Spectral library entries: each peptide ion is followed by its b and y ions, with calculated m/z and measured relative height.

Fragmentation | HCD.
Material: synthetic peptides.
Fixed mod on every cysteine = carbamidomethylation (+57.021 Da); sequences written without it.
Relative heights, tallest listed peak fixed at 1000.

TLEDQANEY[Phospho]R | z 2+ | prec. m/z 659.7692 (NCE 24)
175.119 70 = y1; 215.139 860 = b2; 344.182 260 = b3; 418.149 210 = y2;
430.669 60 = y6^2; 459.209 170 = b4; 488.182 20 = y7^2; 547.191 190 = y3;
552.703 550 = y8^2; 587.267 140 = b5; 609.245 180 = y9^2; 658.304 110 = b6;
661.234 540 = y4; 732.271 690 = y5; 772.347 20 = b7; 860.330 170 = y6;
901.390 50 = b8; 975.357 860 = y7; 1104.399 1000 = y8

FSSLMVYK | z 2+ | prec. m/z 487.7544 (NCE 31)
147.113 210 = y1; 235.108 380 = b2; 310.176 890 = y2; 322.140 20 = b3;
409.245 420 = y3; 540.285 370 = y4; 653.369 200 = y5; 740.401 940 = y6;
827.433 1000 = y7

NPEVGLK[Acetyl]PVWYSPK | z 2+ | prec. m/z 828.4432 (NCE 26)
212.103 370 = b2; 244.166 110 = y2; 331.198 110 = y3; 341.146 390 = b3;
440.214 250 = b4; 494.261 80 = y4; 497.235 90 = b5; 608.840 20 = y10^2;
610.320 80 = b6; 658.374 40 = y11^2; 680.340 120 = y5; 771.422 240 = y13^2;
780.425 160 = b7; 876.461 750 = y7; 877.478 160 = b8; 976.546 20 = b9;
1046.567 290 = y8; 1159.651 120 = y9; 1216.672 1000 = y10; 1315.741 330 = y11;
1325.689 20 = b11; 1444.783 70 = y12

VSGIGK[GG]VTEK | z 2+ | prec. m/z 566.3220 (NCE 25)
147.113 70 = y1; 187.108 220 = b2; 244.129 130 = b3; 276.155 50 = y2;
357.213 120 = b4; 377.203 130 = y3; 388.219 40 = y6^2; 414.235 20 = b5;
444.761 100 = y7^2; 473.272 470 = y8^2; 476.271 130 = y4; 516.788 780 = y9^2;
656.373 70 = b6; 718.409 110 = y5; 755.441 60 = b7; 775.431 1000 = y6;
856.489 30 = b8; 888.515 100 = y7; 945.536 520 = y8; 985.531 40 = b9;
1032.568 310 = y9

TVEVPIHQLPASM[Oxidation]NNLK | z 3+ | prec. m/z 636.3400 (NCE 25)
147.113 10 = y1; 201.123 510 = b2; 260.197 20 = y2; 330.166 200 = b3;
429.234 50 = b4; 445.724 140 = y8^2; 452.748 30 = b8^2; 509.290 30 = b9^2;
634.824 110 = y11^2; 635.318 70 = y5; 636.851 90 = b12^2; 722.350 40 = y6;
739.893 620 = y13^2; 789.427 230 = y14^2; 793.387 20 = y7; 853.948 1000 = y15^2;
890.440 260 = y8; 903.483 30 = y16^2; 904.489 20 = b8; 1003.524 40 = y9;
1017.573 30 = b9; 1131.583 30 = y10; 1268.642 10 = y11

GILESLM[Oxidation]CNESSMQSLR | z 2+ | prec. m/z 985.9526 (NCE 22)
175.119 240 = y1; 284.197 330 = b3; 288.203 150 = y2; 375.235 430 = y3;
500.271 200 = b5; 503.294 330 = y4; 613.356 270 = b6; 721.366 450 = y6;
760.391 340 = b7; 779.837 250 = y13^2; 808.398 510 = y7; 844.358 430 = y14^2;
900.900 1000 = y15^2; 937.441 320 = y8; 1051.484 200 = y9; 1163.507 260 = b10;
1211.514 720 = y10; 1358.550 950 = y11; 1471.634 270 = y12; 1558.666 700 = y13;
1596.670 250 = b14

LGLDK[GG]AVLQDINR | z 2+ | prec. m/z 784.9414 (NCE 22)
175.119 130 = y1; 289.162 260 = y2; 399.224 180 = b4; 402.246 120 = y3;
517.273 290 = y4; 585.833 190 = y9^2; 641.362 370 = b5; 643.347 300 = y10^2;
645.331 400 = y5; 699.889 290 = y11^2; 712.399 410 = b6; 728.399 340 = y12^2;
758.416 1000 = y6; 811.467 750 = b7; 857.484 520 = y7; 924.551 430 = b8;
928.521 620 = y8; 1052.610 210 = b9; 1167.637 140 = b10; 1170.659 220 = y9;
1280.721 150 = b11; 1285.686 80 = y10

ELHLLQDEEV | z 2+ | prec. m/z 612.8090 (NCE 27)
118.086 470 = y1; 243.134 30 = b2; 247.129 170 = y2; 380.193 220 = b3;
425.227 110 = b7^2; 489.748 300 = b8^2; 493.277 290 = b4; 554.269 150 = b9^2;
606.361 380 = b5; 619.257 40 = y5; 734.420 480 = b6; 849.446 480 = b7;
978.489 1000 = b8; 1107.532 800 = b9

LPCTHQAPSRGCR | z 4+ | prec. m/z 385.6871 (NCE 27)
175.119 20 = y1; 244.791 10 = y6^3; 356.842 40 = y9^3; 366.682 80 = y6^2;
390.525 30 = y10^3; 392.171 10 = y3; 402.201 110 = y7^2; 443.868 210 = y11^3;
466.230 150 = y8^2; 476.219 1000 = y12^3; 534.759 160 = y9^2; 585.283 390 = y10^2;
665.299 340 = y11^2

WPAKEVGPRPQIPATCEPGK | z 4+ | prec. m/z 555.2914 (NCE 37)
147.113 220 = y1; 204.134 170 = y2; 284.139 40 = b2; 301.187 1000 = y3;
355.176 50 = b3; 416.228 20 = b11^3; 430.203 150 = y8^2; 483.271 20 = b4;
484.254 20 = y13^3; 486.273 30 = b13^3; 559.809 80 = b10^2; 590.260 120 = y5;
612.314 20 = b5; 621.996 20 = y17^3; 623.838 400 = b11^2; 678.026 20 = y19^3;
680.380 150 = b12^2; 691.308 260 = y6; 711.382 40 = b6; 725.877 40 = y13^2;
754.388 120 = y14^2; 762.345 250 = y7; 764.425 100 = b14^2; 803.922 70 = y15^2;
859.398 350 = y8; 868.443 100 = y16^2; 932.491 40 = y17^2; 968.009 30 = y18^2

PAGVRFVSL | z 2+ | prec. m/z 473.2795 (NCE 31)
132.102 130 = y1; 169.097 180 = b2; 219.134 150 = y2; 226.119 50 = b3;
241.148 20 = b5^2; 314.682 60 = b6^2; 364.216 80 = b7^2; 407.732 70 = b8^2;
481.288 30 = b5; 621.372 60 = y5; 628.357 80 = b6; 720.440 30 = y6;
727.425 140 = b7; 777.462 770 = y7; 814.457 80 = b8; 848.499 1000 = y8

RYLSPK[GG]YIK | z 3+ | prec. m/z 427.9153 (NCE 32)
147.113 640 = y1; 260.197 250 = y2; 260.648 50 = b4^2; 320.172 580 = b2;
381.729 190 = y5^2; 423.260 340 = y3; 430.243 30 = b6^2; 433.256 1000 = b3;
520.288 810 = b4; 617.341 120 = b5; 665.398 210 = y4; 762.451 400 = y5;
849.483 40 = y6; 859.478 50 = b6

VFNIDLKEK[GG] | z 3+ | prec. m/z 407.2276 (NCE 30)
247.144 410 = b2; 261.156 190 = y1; 361.187 210 = b3; 390.198 230 = y2;
430.248 110 = y6^2; 474.271 30 = b4; 487.269 60 = y7^2; 518.293 420 = y3;
589.298 30 = b5; 631.377 500 = y4; 746.404 1000 = y5; 859.488 480 = y6;
973.531 70 = y7

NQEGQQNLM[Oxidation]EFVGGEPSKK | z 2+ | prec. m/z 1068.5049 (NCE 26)
147.113 50 = y1; 243.109 250 = b2; 275.208 70 = y2; 372.151 240 = b3;
429.173 50 = b4; 459.293 1000 = y4; 557.231 160 = b5; 588.335 60 = y5;
645.357 90 = y6; 685.290 160 = b6; 702.378 930 = y7; 799.333 80 = b7;
801.446 290 = y8; 854.422 140 = y15^2; 882.933 540 = y16^2; 912.417 250 = b8;
947.454 720 = y17^2; 948.515 260 = y9; 995.452 90 = b18^2; 1011.483 140 = y18^2;
1077.557 240 = y10; 1188.495 120 = b10; 1224.593 330 = y11; 1335.563 110 = b11;
1337.677 190 = y12; 1434.632 290 = b12; 1451.720 310 = y13; 1491.653 60 = b13;
1579.778 260 = y14; 1677.717 260 = b15; 1707.837 40 = y15; 1764.859 160 = y16;
1774.770 50 = b16; 1893.901 70 = y17